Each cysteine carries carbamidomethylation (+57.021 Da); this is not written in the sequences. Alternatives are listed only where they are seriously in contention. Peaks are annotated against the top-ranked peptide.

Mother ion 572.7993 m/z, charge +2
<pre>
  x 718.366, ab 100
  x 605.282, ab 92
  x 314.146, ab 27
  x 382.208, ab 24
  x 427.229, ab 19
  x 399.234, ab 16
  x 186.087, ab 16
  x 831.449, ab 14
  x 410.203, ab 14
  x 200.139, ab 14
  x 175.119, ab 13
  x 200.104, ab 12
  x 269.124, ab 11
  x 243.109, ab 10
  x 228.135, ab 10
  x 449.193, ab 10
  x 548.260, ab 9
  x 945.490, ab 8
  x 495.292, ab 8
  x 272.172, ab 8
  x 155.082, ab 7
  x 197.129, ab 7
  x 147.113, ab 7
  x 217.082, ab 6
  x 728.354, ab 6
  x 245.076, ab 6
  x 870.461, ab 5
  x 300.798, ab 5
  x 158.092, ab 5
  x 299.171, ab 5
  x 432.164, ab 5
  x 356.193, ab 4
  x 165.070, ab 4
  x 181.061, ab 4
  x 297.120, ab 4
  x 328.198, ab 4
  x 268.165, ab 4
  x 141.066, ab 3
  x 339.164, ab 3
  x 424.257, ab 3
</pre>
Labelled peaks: 158.092: y1-NH3 | 175.119: y1 | 186.087: internal-AN | 200.104: b3 | 200.139: internal-NI-CO | 228.135: internal-NI | 243.109: internal-GAN | 297.120: b4-NH3 | 299.171: internal-ANI | 314.146: b4 | 356.193: internal-GANI | 399.234: a5 | 410.203: b5-NH3 | 427.229: b5 | 432.164: y3-NH3 | 449.193: y3 | 548.260: y4 | 605.282: y5 | 718.366: y6 | 831.449: y7 | 945.490: y8
Rank 1: AGANIIGVNCR
Match confidence: 0.99
Modified residues: only the fixed ones; Elemental formula: C46H81N17O15S; Precursor error: +1.9 ppm; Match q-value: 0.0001; From protein: S-methylmethionine--homocysteine S-methyltransferase BHMT2 (Bhmt2, Q68FT5); Measured neutral mass: 1143.584 Da; Residues the ladder does not order: A1-A3, N9-C10

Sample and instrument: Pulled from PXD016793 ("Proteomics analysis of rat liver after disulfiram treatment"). The analysed material came from Rattus norvegicus. Sample conditions: strain: Sprague-Dawley; material: liver; treatment: disulfiram; dose: 100 mg/kg body weight; medium: standard diet; time: 12 weeks. Protease: trypsin. Which instrument and fragmentation? Q Exactive and HCD.